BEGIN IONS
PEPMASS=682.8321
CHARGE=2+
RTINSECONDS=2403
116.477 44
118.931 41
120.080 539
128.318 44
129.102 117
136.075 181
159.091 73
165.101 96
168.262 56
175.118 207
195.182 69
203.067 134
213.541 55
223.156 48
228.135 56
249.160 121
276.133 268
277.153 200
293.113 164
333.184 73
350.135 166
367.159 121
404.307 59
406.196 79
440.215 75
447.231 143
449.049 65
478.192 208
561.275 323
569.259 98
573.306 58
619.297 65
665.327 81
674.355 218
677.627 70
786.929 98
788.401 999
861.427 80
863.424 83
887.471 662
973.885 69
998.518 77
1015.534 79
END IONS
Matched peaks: 175.118 [y1], 333.184 [y3], 447.231 [y4], 561.275 [y5], 674.355 [y6], 788.401 [y7], 887.471 [y8], 1015.534 [y9], 203.067 [b2], 350.135 [b3], 478.192 [b4], 228.135 [internal-QV], 276.133 [internal-FQ], 120.080 [imm(F)]
Match: SDFQVNLNNASR
Match confidence: 99%
Not ruled out: -
PTMs: none
Error: +1.2 ppm
Bond coverage: 9 of 11
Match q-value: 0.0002
From protein: Catenin delta-1 (CTNND1, O60716)
Protein positions: 847-858
Organism: Homo sapiens
Measured neutral mass: 1363.650 Da
Residues the ladder does not order: S1-D2, A10-S11

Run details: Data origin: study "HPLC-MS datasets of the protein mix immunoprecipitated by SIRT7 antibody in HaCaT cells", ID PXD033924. Species sampled: Homo sapiens. Conditions of this sample: strain: HaCaT; material: keratinocyte cell lysate; medium: DMEM with 10% fetal bovine serum. The protease here was trypsin. For these measurements the instrument was Orbitrap Fusion and fragmentation was done by HCD.